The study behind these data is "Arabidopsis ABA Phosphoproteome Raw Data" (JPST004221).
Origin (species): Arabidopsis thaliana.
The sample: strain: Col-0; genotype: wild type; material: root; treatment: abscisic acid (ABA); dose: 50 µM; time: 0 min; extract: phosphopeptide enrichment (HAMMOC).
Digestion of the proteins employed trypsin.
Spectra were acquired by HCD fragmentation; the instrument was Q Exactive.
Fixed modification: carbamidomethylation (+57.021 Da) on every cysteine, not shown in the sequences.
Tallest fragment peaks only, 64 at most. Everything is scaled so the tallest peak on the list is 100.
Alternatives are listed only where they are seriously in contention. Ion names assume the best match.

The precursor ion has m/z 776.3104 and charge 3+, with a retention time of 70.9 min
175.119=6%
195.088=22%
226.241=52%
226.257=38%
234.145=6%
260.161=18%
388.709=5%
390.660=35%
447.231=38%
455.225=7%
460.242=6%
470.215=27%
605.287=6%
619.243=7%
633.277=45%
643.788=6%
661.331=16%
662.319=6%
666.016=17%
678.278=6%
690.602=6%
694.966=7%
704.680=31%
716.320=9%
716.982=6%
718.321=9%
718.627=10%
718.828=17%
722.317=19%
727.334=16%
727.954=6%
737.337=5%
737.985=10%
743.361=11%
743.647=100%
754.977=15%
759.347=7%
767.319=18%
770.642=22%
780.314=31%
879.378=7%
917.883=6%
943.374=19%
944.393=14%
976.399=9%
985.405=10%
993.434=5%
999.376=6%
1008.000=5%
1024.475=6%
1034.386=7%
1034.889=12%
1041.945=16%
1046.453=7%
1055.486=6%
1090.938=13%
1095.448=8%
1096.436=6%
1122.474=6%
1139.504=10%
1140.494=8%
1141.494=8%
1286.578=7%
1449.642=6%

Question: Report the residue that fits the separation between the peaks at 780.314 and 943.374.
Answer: The peaks are 163.060 apart, matching tyrosine (Y) with residue mass 163.063.

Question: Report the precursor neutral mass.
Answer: By the relation M = (m/z − 1.00728) × 3, M is 2325.909 Da.

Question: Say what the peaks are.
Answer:
m/z 260.16: y2 +IQ
m/z 619.24: y10++
m/z 195.09: b2 +HG
m/z 470.22: b5 +GFA
m/z 633.28: b6 +Y
m/z 780.31: b7 +M[Oxidation]
m/z 390.66: b7++
m/z 943.37: b8 +Y
m/z 1034.39: b17++
m/z 1090.94: b18++ +I
m/z 455.23: y8-H3PO4++
m/z 1024.48: y9-H3PO4
m/z 1139.50: y10-H3PO4
m/z 1286.58: y11-H3PO4
m/z 643.79: y11-H3PO4++
m/z 1449.64: y12-H3PO4
m/z 1046.45: y18-H3PO4++
m/z 716.32: b7-CH4SO
m/z 879.38: b8-CH4SO
m/z 985.41: b17-H3PO4++
m/z 1041.95: b18-H3PO4++
m/z 605.29: a6
m/z 743.65: precursor-H3PO4+++
m/z 754.98: precursor-CH4SO+++
m/z 770.64: precursor-NH3+++
m/z 1034.89: b17++ M+1

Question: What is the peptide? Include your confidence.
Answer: HGGFAYM[Oxidation]YFDDDES[Phospho]HKAIQ (near certain)